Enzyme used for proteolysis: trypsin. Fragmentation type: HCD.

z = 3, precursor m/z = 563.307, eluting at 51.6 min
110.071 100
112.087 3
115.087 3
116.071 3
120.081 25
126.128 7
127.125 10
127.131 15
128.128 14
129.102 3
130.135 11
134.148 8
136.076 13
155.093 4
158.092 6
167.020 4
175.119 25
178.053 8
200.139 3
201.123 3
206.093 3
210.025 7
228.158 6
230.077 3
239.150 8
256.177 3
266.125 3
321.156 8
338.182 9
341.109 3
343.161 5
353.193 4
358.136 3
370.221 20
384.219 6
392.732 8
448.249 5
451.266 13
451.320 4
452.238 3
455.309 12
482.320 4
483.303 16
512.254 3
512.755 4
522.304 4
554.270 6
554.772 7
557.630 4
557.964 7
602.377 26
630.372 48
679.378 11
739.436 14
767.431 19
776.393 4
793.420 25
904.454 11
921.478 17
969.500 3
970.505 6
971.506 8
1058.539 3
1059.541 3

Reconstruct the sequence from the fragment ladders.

The neutral mass calculated from the precursor m/z 563.307 and charge 3+ is 1686.899 Da.

The y ladder begins at 19.018 (water plus a proton) and is read from the C-terminus:
y1 175.119: +156.101 = R
y2 338.182: +163.063 = Y
y3 451.266: +113.084 = L/I
y5 679.378: +228.112 = possibly D + L/I, or E + V, or M + P
y6 793.420: +114.042 = N
y7 921.478: +128.058 = Q
y8 1058.539: +137.061 = H
Last y -> MH+ (whole peptide): 629.37 = residues left unassigned

Start at 1.007 (a proton) and follow the b series from the N-terminus:
b2 256.177: +255.170 = possibly R + V
b3 370.221: +114.044 = N
b4 483.303: +113.082 = L/I
b5 630.372: +147.069 = F
b6 767.431: +137.059 = H

That gives [255.170 Da]NLFHQN[228.112 Da]LYR; these steps do not settle the rest. Each L may be isoleucine.

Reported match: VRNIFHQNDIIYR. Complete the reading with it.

Gap 255.170 -> VR (255.170)
Gap 228.112 -> DI (228.111)
Calculated mass 1686.895 Da; observed 1686.899 Da.

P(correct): 99%
Assignments: 110.071 imm(H) | 112.087 imm(R-NH3) | 120.081 b(2)-NH3++ | 136.076 imm(Y) | 158.092 y(1)-NH3 | 175.119 y(1) | 230.077 int. ND | 239.150 b(2)-NH3 | 256.177 b(2) | 266.125 int. HQ | 321.156 y(2)-NH3 | 338.182 y(2) | 343.161 int. NDI | 353.193 b(3)-NH3 | 358.136 int. QND | 370.221 b(3) | 384.219 b(6)++ | 448.249 b(7)++ | 451.266 y(3) | 452.238 y(7)-H2O++ | 455.309 a(4) | 483.303 b(4) | 554.270 b(9)-NH3++ | 554.772 b(9)-NH3++ iso1 | 557.630 p-NH3+++ | 602.377 a(5) | 630.372 b(5) | 679.378 y(5) | 739.436 a(6) | 767.431 b(6) | 776.393 y(6)-NH3 | 793.420 y(6) | 904.454 y(7)-NH3 | 921.478 y(7) | 1058.539 y(8) | 1059.541 y(8) iso1